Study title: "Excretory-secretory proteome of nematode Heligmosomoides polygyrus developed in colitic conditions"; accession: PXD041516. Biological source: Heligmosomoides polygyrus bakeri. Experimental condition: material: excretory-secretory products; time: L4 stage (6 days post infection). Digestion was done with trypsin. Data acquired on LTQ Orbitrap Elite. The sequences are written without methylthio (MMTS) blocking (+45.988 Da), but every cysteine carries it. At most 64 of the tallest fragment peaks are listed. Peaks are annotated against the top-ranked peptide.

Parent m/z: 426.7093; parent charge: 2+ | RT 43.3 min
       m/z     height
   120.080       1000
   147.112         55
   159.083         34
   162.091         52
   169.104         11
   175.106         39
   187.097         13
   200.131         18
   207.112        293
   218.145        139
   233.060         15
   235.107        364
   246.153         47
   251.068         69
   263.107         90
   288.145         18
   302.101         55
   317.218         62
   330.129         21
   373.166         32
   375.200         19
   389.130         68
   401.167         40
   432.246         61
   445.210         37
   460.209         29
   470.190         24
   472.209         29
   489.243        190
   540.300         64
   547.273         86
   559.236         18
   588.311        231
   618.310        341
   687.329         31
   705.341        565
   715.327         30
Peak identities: 147.11 y1 +K; 317.22 y3 +VA; 432.25 y4 +D; 547.27 y5 +D; 618.31 y6 +A; 705.34 y7 +S; 235.11 b2 +FS; 687.33 y7-H2O; 207.11 a2; 330.13 DDV internal; 389.13 SADD internal; 401.17 ADDV internal; 120.08 immonium F
Top hit: FSADDVAK
Confidence: high
PTMs: none; Molecular formula: C37H57N9O14; Share of listed intensity explained: 70%; Bond coverage: 6 of 7; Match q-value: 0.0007; From protein: GLOBIN domain-containing protein (HPBE_LOCUS7986, A0A183FL83); Position in protein: 43-50; Organism: Heligmosomoides polygyrus; Specificity: one end was not made by the enzyme; Order not shown by the fragments: V6-A7